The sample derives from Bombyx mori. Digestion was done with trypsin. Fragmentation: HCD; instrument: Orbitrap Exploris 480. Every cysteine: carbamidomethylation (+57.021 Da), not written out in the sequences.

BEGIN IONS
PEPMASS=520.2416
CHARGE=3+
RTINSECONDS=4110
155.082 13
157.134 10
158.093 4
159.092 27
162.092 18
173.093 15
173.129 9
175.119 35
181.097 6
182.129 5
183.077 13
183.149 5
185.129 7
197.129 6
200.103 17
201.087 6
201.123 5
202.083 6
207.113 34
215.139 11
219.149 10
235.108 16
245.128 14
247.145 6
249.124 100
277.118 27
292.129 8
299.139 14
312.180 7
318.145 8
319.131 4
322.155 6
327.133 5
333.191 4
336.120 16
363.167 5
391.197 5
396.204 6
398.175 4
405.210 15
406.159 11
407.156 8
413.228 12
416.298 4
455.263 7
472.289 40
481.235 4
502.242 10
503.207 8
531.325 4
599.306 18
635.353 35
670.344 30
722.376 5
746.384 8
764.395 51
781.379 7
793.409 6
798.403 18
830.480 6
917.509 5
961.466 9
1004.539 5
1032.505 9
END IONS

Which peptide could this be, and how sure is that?
EAYYAYQAWTHR [confident, 99%]

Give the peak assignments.
158.093 is y1-17, 159.092 is imm(W), 173.093 is a2, 175.119 is y1, 183.077 is b2-18, 201.087 is b2, 207.113 is y3^2, 312.180 is y2, 363.167 is int. AYQ, 391.197 is y6-17^2, 396.204 is y3-17, 398.175 is int. AYY, 413.228 is y3, 481.235 is y7^2, 599.306 is y4, 670.344 is y5, 781.379 is y6-17, 798.403 is y6, 961.466 is y7, 1032.505 is y8

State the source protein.
Neprilysin-2 (692506, A0A8R2C805), residues 698 to 709; it is shared, with other genes numbering 1.